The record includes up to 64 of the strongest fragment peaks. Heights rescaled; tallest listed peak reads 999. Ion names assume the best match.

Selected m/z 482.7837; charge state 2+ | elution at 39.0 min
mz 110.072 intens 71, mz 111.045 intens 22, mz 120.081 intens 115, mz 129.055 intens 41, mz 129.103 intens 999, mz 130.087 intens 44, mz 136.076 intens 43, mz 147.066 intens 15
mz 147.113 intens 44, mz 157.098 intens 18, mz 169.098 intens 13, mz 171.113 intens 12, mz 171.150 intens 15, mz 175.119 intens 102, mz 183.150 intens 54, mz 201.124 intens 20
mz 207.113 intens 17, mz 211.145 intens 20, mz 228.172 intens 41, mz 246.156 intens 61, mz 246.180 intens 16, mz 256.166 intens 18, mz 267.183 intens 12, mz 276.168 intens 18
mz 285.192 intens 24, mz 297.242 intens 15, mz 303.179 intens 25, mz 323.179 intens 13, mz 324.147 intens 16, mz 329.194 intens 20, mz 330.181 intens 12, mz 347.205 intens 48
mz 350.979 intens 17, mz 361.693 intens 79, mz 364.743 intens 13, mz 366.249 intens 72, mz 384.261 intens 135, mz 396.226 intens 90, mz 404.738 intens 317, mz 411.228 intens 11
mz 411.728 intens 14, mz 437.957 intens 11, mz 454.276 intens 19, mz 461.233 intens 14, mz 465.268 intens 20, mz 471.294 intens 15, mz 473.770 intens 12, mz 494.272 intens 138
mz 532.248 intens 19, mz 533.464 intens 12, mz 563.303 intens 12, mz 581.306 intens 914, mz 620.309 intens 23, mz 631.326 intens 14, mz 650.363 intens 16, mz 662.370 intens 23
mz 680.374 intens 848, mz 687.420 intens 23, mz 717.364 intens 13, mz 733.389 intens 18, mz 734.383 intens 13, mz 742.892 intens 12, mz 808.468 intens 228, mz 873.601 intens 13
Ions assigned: y1 +R 175.12; y2 +T 276.17; y3 +A 347.21; y4 +F 494.27; y5 +S 581.31; y6 +V 680.37; y7 +K 808.47; y7^2 404.74; b1 +(carb)-I 157.10; b2 +K 285.19; b3 +V 384.26; b4 +S 471.29; y3-18 329.19; y3-17 330.18; y7-17^2 396.23; b2-18 267.18; b3-18 366.25; a1 129.10; int(KV) 228.17; immonium F 120.08
First choice: (carb)-IKVSFATR
Assignment confidence: 99%
Theoretical neutral mass: 963.5502 Da | Intensity explained: 80% | Backbone bonds with an ion: 7 of 7 | Measured neutral mass: 963.553 Da

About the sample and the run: Sample organism: Homo sapiens. Fragmented using HCD.